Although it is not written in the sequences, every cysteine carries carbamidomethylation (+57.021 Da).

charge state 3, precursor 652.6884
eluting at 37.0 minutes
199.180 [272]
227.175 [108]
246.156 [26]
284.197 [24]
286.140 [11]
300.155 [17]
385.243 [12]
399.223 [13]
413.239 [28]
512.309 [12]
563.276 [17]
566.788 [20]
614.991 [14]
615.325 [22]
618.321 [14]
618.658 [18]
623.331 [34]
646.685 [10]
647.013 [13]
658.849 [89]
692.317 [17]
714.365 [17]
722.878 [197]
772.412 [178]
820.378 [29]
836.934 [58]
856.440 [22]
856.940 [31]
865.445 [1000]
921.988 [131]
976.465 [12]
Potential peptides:
- LLGEVQALRGVQESTEAR (0.99)
Molecular formula: C82H142N26O29 | Precursor error: -0.1 ppm | Backbone bonds with an ion: 13 of 17 | Measured neutral mass: 1955.043 Da | Order not shown by the fragments: G10-V11, S14-E16, A17-R18
What each peak is: a2 199.180 | b2 227.175 | y2 246.156 | b3 284.197 | internal-GEV 286.140 | internal-LGE 300.155 | a4 385.243 | internal-LGEV 399.223 | b4 413.239 | b5 512.309 | y5 563.276 | y10^2+ 566.788 | y17^3+ 614.991 | y17^3+ isotope 615.325 | y11^2+ 623.331 | prec-H2O^3+ 646.685 | prec-NH3^3+ 647.013 | y12^2+ 658.849 | y6 692.317 | y13-NH3^2+ 714.365 | y13^2+ 722.878 | y14^2+ 772.412 | y7 820.378 | y15^2+ 836.934 | y16-H2O^2+ 856.440 | y16-H2O^2+ isotope 856.940 | y16^2+ 865.445 | y17^2+ 921.988 | y9 976.465

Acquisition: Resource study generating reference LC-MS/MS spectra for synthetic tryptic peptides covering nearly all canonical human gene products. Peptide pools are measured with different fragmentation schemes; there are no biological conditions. Experimental condition: run type: standard. Spectra were acquired by HCD fragmentation. Material: synthetic peptides.